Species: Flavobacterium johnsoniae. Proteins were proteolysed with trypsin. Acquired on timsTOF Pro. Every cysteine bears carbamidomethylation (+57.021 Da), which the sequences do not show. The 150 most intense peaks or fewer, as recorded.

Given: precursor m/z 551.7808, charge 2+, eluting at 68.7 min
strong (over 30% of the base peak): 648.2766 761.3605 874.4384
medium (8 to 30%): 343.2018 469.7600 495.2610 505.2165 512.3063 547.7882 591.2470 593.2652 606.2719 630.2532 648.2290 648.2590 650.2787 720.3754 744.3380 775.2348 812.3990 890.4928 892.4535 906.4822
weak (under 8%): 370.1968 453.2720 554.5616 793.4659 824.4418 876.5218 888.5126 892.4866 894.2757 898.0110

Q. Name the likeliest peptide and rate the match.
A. DILIGDWDR
ID confidence: 98%

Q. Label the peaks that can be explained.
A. 648.2766 = y5; 761.3605 = y6; 874.4384 = y7; 591.2470 = y4; 512.3063 = b5; 630.2532 = y5-H2O; 744.3380 = y6-NH3

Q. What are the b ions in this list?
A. b5.

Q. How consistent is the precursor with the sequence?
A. m/z calculated: 551.7800. Resulting error: +1.4 ppm.

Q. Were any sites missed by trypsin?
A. It has none.